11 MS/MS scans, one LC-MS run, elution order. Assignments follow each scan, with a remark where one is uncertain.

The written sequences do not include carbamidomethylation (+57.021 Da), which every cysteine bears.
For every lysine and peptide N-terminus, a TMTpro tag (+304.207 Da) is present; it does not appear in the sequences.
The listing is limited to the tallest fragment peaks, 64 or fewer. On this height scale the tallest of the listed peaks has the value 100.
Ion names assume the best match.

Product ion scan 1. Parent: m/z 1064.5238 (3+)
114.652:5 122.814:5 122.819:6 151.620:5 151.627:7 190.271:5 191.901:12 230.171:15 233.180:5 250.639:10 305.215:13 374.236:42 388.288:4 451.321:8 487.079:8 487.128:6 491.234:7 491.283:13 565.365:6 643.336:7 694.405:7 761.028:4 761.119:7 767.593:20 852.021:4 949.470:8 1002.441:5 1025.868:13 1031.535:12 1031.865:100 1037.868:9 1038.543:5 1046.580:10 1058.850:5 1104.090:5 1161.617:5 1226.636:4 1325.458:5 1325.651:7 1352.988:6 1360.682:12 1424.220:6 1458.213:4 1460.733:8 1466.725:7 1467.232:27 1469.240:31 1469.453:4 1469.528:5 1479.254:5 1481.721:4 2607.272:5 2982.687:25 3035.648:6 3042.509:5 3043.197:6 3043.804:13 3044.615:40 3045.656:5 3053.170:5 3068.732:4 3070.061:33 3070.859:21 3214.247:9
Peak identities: tag ion (305.215); y1 (451.321); y2 (565.365); b4-H3PO4 (643.336); y3 (694.405); b7-H3PO4 (1002.441); precursor-H3PO4^3+ (1031.865); y9^2+ (1046.580); precursor-NH3^3+ (1058.850); y10^2+ (1104.090); y11^2+ (1161.617); y15^2+ (1360.682)
Proposed sequence: S[+79.9663]PGDEDDKDCKEEENK
Est. probability: 99%
Alternatives: nothing close
Precursor error: +0.4 ppm | Bond coverage: 7 of 15 | Residues whose order the peaks leave open: P2-E5, K8-E13

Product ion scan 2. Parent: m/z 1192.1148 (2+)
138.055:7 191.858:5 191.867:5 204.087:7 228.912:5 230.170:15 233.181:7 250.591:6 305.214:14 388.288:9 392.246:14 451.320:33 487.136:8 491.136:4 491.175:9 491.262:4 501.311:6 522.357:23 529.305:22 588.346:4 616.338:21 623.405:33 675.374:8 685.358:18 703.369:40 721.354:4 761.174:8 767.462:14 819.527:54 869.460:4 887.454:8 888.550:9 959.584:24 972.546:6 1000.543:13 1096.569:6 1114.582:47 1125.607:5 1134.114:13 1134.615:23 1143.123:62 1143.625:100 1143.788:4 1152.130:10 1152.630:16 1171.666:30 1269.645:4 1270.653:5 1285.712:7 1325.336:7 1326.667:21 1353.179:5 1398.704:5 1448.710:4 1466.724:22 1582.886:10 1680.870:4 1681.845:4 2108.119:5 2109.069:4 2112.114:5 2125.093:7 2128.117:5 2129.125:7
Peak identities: tag ion (305.214); b1 (392.246); y1 (451.320); a2 (501.311); y2 (522.357); b2 (529.305); a3 (588.346); b3 (616.338); y3 (623.405); a4 (675.374); b4-H2O (685.358); b4 (703.369); y5 (819.527); b6 (887.454); y6-H3PO4 (888.550); y7-H3PO4 (959.584); a7 (972.546); b7 (1000.543); b8-H2O (1096.569); b8 (1114.582); precursor-H3PO4^2+ (1143.123); precursor-H3PO4^2+ M+1 (1143.625); y9-H3PO4 (1171.666); y9 (1269.645); y9 M+1 (1270.653); y10-H3PO4 (1285.712); b10 (1326.667); b12-H3PO4 (1466.724); y13-H3PO4 (1582.886)
Proposed sequence: SHSSPSLNPDAS[+79.9663]PVTAK
Est. probability: 99%
Alternatives: nothing close
Precursor error: +3.1 ppm | Bond coverage: 12 of 16 | Residues whose order the peaks leave open: P5-S6, P9-D10, A11-S12, P13-V14

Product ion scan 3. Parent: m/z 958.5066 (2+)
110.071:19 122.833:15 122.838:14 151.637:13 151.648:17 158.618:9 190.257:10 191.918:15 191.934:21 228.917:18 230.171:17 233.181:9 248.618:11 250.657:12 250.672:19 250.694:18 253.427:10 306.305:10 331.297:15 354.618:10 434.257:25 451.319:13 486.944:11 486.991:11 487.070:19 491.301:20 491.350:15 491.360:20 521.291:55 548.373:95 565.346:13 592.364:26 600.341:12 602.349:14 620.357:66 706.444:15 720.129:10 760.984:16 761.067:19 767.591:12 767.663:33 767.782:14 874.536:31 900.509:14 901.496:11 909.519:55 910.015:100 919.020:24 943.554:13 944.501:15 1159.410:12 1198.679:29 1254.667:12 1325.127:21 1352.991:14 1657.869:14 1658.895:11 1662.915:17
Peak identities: b1 (434.257); y1 (451.319); b2 (521.291); y2 (548.373); a3 (592.364); b3-H2O (602.349); b3 (620.357); y4 (706.444); y6 (874.536); precursor-H3PO4^2+ (909.519); precursor-H3PO4^2+ M+1 (910.015); y7-H3PO4 (943.554); b7-H3PO4 (944.501); y10-H3PO4 (1198.679)
Proposed sequence: ESVPSAS[+79.9663]PAGTPK
Est. probability: 95%
Alternatives: nothing close
Precursor error: +2.0 ppm | Bond coverage: 7 of 12 | Residues whose order the peaks leave open: P4-S7, P8-A9, G10-T11

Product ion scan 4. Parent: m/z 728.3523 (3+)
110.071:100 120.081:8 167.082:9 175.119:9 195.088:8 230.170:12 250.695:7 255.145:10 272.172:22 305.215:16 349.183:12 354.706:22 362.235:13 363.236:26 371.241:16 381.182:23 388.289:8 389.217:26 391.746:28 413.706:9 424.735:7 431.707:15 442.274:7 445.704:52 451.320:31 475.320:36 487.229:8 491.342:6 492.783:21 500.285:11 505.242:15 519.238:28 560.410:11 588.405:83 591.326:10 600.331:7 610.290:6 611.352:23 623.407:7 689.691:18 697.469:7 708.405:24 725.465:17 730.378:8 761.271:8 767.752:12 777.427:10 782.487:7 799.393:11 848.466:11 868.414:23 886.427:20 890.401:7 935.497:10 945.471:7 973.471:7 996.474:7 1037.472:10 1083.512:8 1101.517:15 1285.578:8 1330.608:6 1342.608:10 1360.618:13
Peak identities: Imm-H (110.071); Imm-F (120.081); tag ion (305.215); y3^2+ (354.706); b4^2+ (381.182); y4-H3PO4^2+ (389.217); y5-H3PO4^2+ (424.735); b1 (442.274); b5^2+ (445.704); y1 (451.320); b6^2+ (519.238); b8-H2O^2+ (610.290); y2 (611.352); y3 (708.405); y4-H3PO4 (777.427); y5-H3PO4 (848.466); b5 (890.401); y6-H3PO4 (935.497); b6-CH4SO (973.471); b6 (1037.472)
Proposed sequence: HGM[+15.9949]DEFISAS[+79.9663]PCK
Est. probability: 85%
Alternatives: nothing close
Precursor error: +12.1 ppm | Bond coverage: 7 of 12 | Residues whose order the peaks leave open: G2-D4, I7-S10

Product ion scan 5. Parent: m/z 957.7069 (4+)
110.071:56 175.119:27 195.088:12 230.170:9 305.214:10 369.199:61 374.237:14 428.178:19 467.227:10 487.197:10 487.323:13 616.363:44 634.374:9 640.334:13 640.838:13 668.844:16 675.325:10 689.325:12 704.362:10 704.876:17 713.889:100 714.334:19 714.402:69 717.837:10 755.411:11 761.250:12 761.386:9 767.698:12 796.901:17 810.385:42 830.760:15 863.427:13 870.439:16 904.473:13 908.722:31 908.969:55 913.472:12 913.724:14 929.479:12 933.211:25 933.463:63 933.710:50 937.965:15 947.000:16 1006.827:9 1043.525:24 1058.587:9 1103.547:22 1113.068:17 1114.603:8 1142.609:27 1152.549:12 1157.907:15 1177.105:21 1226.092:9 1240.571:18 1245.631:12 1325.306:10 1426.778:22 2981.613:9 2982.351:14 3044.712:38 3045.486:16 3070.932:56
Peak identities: Imm-H (110.071); y1 (175.119); HG internal (195.088); tag ion (305.214); y3 (369.199); PSEN internal (428.178); b2-H3PO4 (487.323); b3-H3PO4 (616.363); b9-H3PO4^2+ (640.334); b9-H3PO4^2+ M+1 (640.838); b10-H3PO4^2+ (668.844); b9^2+ (689.325); b11-H3PO4^2+ (704.362); y11-H2O^2+ (704.876); y11^2+ (713.889); b3 (714.334); b10^2+ (717.837); y12-H3PO4^2+ (755.411); b13-H3PO4^2+ (761.386); b14-H3PO4^2+ (796.901); y8 (810.385); y23^3+ (863.427); b15-H3PO4^2+ (870.439); b6-H3PO4 (929.479); precursor-H3PO4^4+ (933.211); precursor-H3PO4^4+ M+1 (933.463); precursor-H3PO4^4+ M+2 (933.710); y16-H3PO4^2+ (947.000); b23^3+ (1006.827); b7-H3PO4 (1043.525); y20-H3PO4^2+ (1113.068); b8-H3PO4 (1142.609); b20-H3PO4^2+ (1152.549); y22-H3PO4^2+ (1177.105); y22^2+ (1226.092); b8 (1240.571); y23-H3PO4^2+ (1245.631); y11 (1426.778)
Proposed sequence: S[+79.9663]LEPSENVHGAGGAFPASQT[+79.9663]PSKPASADGHR
Est. probability: 95%
Alternatives: nothing close
Precursor error: +0.6 ppm | Bond coverage: 8 of 30 | Residues whose order the peaks leave open: S1-E3, P4-V8, A11-T20, P21-K23, P24-D28, G29-H30

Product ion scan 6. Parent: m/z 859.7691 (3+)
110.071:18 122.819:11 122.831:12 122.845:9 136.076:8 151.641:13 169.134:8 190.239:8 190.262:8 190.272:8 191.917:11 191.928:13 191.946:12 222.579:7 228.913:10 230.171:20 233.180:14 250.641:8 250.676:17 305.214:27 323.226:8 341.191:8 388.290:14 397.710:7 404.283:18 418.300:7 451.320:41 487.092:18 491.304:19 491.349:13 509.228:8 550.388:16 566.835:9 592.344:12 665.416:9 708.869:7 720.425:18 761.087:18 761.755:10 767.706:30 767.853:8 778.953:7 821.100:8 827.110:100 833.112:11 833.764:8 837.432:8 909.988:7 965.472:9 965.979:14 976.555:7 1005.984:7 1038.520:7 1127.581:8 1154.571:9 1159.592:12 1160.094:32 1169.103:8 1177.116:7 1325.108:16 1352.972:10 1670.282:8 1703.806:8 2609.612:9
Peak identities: tag ion (305.214); b1 (404.283); y1 (451.320); y2 (550.388); y7^2+ (566.835); b3 (592.344); y3 (665.416); precursor-H3PO4^3+ (827.110); b15-H3PO4^2+ (965.472); b15-H3PO4^2+ M+1 (965.979); y6 (976.555); y16-H3PO4^2+ (1038.520)
Proposed sequence: VGMVET[+79.9663]NSQDRPVDDVK
Est. probability: 50%
Alternatives: VGMVETNS[+79.9663]QDRPVDDVK, probability 40%

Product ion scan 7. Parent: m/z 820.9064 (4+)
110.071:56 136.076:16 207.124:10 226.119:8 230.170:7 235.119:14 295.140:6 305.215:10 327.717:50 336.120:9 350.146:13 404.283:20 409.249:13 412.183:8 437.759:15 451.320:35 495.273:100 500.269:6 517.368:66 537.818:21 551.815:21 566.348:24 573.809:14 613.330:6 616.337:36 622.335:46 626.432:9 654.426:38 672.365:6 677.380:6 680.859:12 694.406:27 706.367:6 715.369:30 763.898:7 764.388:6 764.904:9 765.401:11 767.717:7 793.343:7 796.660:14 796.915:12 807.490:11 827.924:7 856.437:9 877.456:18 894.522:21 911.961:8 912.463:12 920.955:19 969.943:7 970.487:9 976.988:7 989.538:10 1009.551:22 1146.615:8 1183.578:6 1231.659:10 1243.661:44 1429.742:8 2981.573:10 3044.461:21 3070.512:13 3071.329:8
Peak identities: Imm-H (110.071); Imm-Y (136.076); PH-CO internal (207.124); PQ internal (226.119); PH internal (235.119); tag ion (305.215); b3^2+ (327.717); YGD internal (336.120); PHD internal (350.146); b1 (404.283); b4^2+ (409.249); PQGE internal (412.183); b5^2+ (437.759); y1 (451.320); b6^2+ (495.273); b2 (517.368); b7^2+ (551.815); y2 (566.348); y7^2+ (573.809); y8-H2O^2+ (613.330); b8^2+ (616.337); y8^2+ (622.335); a3 (626.432); b3 (654.426); y3-NH3 (677.380); b9^2+ (680.859); y3 (694.406); b10-H3PO4^2+ (715.369); b11-H3PO4^2+ (763.898); y11^2+ (764.904); y11^2+ M+1 (765.401); y4 (807.490); b12-H3PO4^2+ (827.924); b13-H3PO4^2+ (856.437); y13^2+ (877.456); y5 (894.522); y14-H3PO4^2+ (911.961); y14-H3PO4^2+ M+1 (912.463); b14-H3PO4^2+ (920.955); b14^2+ (969.943); b15-H3PO4^2+ (970.487); b6 (989.538); y6 (1009.551); y7 (1146.615); y19-H3PO4^2+ (1183.578); b8 (1231.659); y8 (1243.661); b10-H3PO4 (1429.742)
Proposed sequence: VLHYGDLEES[+79.9663]PQGEVPHDSLQDK
Est. probability: 99%
Alternatives: nothing close
Precursor error: +0.6 ppm | Bond coverage: 20 of 22 | Residues whose order the peaks leave open: P11-Q12, G13-E14

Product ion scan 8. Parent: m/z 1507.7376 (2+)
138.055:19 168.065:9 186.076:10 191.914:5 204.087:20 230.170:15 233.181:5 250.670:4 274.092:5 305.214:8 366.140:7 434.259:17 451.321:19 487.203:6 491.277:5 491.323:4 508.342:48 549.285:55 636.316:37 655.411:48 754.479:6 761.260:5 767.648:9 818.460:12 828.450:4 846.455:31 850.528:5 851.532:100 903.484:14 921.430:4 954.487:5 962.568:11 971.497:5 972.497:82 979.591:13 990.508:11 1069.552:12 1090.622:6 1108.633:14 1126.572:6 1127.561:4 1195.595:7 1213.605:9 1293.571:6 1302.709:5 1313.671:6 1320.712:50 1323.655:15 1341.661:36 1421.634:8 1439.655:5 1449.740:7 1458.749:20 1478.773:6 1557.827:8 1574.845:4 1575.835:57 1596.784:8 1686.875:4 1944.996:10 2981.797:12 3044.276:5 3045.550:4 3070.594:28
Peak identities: tag ion (305.214); b1 (434.259); y1 (451.321); y2 (508.342); b2 (549.285); b3 (636.316); y3 (655.411); y4 (754.479); a5 (818.460); b5-H2O (828.450); b5 (846.455); y5 (851.532); b6 (903.484); y6-NH3 (962.568); b7-H3PO4 (972.497); y6 (979.591); b8-H3PO4 (1069.552); y7-H2O (1090.622); y7 (1108.633); b9-H3PO4 (1126.572); b10-H3PO4 (1213.605); b10-H2O (1293.571); y9-H2O (1302.709); y9 (1320.712); b11-H3PO4 (1341.661); b11-H2O (1421.634); precursor-H3PO4^2+ (1458.749); y11 (1478.773); y12-H2O (1557.827); y12 (1575.835); b14-H3PO4 (1596.784); y13-NH3 (1686.875); y16 (1944.996)
Proposed sequence: EDSPLGS[+79.9663]PGSQPGTPDEQPVFGK
Est. probability: 80%
Alternatives: EDSPLGSPGS[+79.9663]QPGTPDEQPVFGK, probability 15%

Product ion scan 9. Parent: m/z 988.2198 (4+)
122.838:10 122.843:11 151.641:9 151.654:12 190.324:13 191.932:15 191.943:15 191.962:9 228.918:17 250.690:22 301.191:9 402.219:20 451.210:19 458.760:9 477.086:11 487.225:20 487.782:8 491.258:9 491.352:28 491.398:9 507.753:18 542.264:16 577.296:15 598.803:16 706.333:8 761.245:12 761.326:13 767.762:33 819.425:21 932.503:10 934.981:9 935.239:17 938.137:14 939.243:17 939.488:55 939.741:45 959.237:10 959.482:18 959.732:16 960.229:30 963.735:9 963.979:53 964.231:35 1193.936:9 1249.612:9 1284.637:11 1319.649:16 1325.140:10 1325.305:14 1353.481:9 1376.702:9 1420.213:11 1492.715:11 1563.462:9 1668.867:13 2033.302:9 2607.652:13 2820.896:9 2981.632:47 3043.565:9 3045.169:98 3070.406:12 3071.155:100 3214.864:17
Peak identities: b3-H3PO4^2+ (301.191); b5-H3PO4^2+ (402.219); b5^2+ (451.210); b6-H3PO4^2+ (458.760); b6^2+ (507.753); b7-H3PO4^2+ (542.264); y5 (577.296); b8-H3PO4^2+ (598.803); y6 (706.333); b11-H2O^2+ (761.326); y7 (819.425); y8 (932.503); precursor-H3PO4^4+ (963.735); y19^2+ (1249.612); y20-NH3^2+ (1284.637); y21-H2O^2+ (1319.649); y22-NH3^2+ (1376.702); y13 (1492.715)
Proposed sequence: RAS[+79.9663]SDLS[+79.9663]IASSEEDKLSQNACILESVSER
Est. probability: 80%
Alternatives: RASS[+79.9663]DLS[+79.9663]IASSEEDKLSQNACILESVSER, probability 5%

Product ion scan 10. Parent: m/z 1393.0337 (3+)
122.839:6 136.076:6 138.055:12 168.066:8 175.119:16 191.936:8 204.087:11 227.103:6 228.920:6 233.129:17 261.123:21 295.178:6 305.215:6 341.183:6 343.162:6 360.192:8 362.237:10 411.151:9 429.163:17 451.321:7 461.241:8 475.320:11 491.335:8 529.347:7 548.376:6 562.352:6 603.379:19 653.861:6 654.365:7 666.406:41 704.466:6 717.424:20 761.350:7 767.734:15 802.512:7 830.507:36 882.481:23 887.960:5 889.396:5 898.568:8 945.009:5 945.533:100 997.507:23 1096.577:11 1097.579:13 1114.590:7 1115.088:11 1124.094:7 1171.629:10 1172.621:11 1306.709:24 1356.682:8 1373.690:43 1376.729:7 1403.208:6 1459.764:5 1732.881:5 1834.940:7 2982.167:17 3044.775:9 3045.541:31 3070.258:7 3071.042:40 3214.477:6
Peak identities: Imm-Y (136.076); y1 (175.119); PE internal (227.103); PY-CO internal (233.129); PY internal (261.123); tag ion (305.215); PGSV internal (341.183); NID internal (343.162); PYV internal (360.192); b1 (362.237); DPES internal (429.163); PYVT internal (461.241); b2 (475.320); y4 (529.347); b3 (603.379); y11^2+ (653.861); y11^2+ M+1 (654.365); y5 (666.406); b4 (717.424); a5 (802.512); b5 (830.507); y7 (882.481); b6 (945.533); y8 (997.507); y9 (1096.577); y9 M+1 (1097.579); b8 (1171.629); y11 (1306.709); b10 (1373.690); b13 (1732.881)
Proposed sequence: GIQNIDPESDPYVTPGSVLGGTTTS[+79.9663]PIVDTDHQLLR
Est. probability: 45%
Alternatives: GIQNIDPESDPYVT[+79.9663]PGSVLGGTTTSPIVDTDHQLLR, probability 10%; GIQNIDPESDPYVTPGS[+79.9663]VLGGTTTSPIVDTDHQLLR, probability 10%; GIQNIDPESDPYVTPGSVLGGT[+79.9663]TTSPIVDTDHQLLR, probability 10%

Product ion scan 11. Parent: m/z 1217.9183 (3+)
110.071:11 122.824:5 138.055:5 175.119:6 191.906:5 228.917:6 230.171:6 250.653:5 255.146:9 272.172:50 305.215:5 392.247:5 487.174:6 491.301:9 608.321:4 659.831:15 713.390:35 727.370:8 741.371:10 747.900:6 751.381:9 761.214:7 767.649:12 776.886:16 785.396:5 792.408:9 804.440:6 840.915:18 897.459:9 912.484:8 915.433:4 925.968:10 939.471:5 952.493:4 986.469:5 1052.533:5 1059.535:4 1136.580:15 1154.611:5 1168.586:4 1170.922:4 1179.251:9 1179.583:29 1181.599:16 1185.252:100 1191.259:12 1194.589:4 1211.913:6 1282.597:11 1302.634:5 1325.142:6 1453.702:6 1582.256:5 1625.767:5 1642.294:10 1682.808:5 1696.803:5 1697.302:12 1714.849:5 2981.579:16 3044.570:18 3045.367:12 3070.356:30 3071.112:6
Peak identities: y1 (175.119); y2-NH3 (255.146); y2 (272.172); tag ion (305.215); b1 (392.247); y10^2+ (608.321); y12^2+ (713.390); y13-H3PO4^2+ (747.900); b4 (751.381); y14-H3PO4^2+ (804.440); y8-H2O (912.484); y9 (1059.535); y20-H3PO4^2+ (1136.580); precursor-H3PO4^3+ (1185.252); precursor-H2O^3+ (1211.913); b9 (1282.597)
Proposed sequence: STEESLSEDAFTESELS[+79.9663]PIREELLSSEPR
Est. probability: 90%
Alternatives: nothing close
Precursor error: +7.7 ppm | Bond coverage: 8 of 28 | Residues whose order the peaks leave open: T2-E4, S5-D9, A10-S17, P18-I19, E21-E27

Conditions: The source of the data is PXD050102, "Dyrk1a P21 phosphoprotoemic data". The sample originates from Mus musculus. The study characterises knock-in mice carrying a human autism-linked Dyrk1a frameshift mutation (I48K) and tests whether early chronic lithium treatment rescues their phenotypes. Whole-brain phospho-proteomes were compared between wild-type and mutant mice, vehicle- or lithium-treated, at postnatal day 21. Only two fraction runs are deposited, so each run likely holds several conditions. Whole brains snap-frozen, trypsin-digested, fractionated by solid-phase extraction; phosphopeptides enriched by site-specific antibody immunoaffinity (protein A beads); LC-MS/MS on Orbitrap Fusion. Conditions of this sample: material: whole brain; time: postnatal day 21; extract: phosphopeptide immunoaffinity enrichment. Proteolysis: trypsin. Instrument and fragmentation method: Orbitrap Fusion, HCD.